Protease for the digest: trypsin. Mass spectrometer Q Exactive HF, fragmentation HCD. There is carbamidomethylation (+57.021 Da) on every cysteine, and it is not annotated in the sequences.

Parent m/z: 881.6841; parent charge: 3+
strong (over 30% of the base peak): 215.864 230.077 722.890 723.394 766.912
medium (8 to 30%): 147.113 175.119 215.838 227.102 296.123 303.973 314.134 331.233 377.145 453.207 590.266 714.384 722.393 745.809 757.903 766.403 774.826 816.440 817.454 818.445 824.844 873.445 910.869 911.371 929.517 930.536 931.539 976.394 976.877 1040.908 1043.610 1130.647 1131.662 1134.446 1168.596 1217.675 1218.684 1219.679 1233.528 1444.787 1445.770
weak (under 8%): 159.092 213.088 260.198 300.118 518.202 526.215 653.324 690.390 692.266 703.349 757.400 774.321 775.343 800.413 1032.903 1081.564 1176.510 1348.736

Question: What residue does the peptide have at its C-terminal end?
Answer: Arginine (R).

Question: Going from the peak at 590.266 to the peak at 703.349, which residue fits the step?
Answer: The residue mass of leucine or isoleucine (L/I) is 113.084, which matches the gap of 113.083.

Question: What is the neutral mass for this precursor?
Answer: That works out to 2642.030 Da: (m/z − 1.00728) × 3.

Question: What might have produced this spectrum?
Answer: DNFWEMGDTGPCGPCSEIHYDR
Estimated confidence: secure, 99%

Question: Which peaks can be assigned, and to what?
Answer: 159.092 Imm-W, 175.119 y1, 230.077 b2, 377.145 b3, 453.207 y3, 590.266 y4, 692.266 b5, 703.349 y5, 745.809 y12^2, 774.321 y13^2, 774.826 y13^2 isotope, 824.844 y14^2, 910.869 y16^2, 911.371 y16^2 isotope, 976.394 y17^2, 1040.908 y18^2, 1176.510 y9, 1233.528 y10

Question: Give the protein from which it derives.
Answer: Alanine--tRNA ligase (AARS1, A0AAA9T5V4), residues 240 to 261 (not unique: other genes encoding it, 1).

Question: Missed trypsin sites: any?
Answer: No.

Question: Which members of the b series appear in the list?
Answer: b2, b3 and b5.

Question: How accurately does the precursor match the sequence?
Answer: Using the theoretical m/z of 881.6826, one obtains an error of +1.7 ppm.